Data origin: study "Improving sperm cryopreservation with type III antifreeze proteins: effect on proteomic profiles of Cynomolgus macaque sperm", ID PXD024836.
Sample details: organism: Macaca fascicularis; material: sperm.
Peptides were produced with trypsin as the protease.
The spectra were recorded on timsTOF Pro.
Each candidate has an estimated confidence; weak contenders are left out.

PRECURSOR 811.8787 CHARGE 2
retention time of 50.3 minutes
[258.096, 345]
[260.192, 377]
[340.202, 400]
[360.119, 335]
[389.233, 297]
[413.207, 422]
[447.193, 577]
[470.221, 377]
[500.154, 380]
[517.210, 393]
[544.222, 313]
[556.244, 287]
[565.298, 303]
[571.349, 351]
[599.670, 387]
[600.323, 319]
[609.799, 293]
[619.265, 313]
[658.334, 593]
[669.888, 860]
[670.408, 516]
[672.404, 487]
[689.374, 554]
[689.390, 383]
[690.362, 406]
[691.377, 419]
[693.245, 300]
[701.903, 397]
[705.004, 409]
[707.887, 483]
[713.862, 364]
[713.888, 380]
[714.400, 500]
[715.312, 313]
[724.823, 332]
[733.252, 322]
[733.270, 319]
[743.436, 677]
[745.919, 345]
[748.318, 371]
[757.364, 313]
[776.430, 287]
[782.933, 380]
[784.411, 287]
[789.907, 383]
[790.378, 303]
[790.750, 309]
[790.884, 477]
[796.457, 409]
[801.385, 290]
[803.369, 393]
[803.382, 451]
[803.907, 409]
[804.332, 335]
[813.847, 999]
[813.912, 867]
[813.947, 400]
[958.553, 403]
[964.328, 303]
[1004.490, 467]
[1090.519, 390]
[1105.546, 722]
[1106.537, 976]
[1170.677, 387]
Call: ADSMLTWEK(carb)EELK
Confidence: low
Assigned peaks: y2 260.19; y3 389.23; b6 619.27; y5 689.37; y6-NH3 801.39; precursor-NH3^2+ 803.37; y7 1004.49; y8 1105.55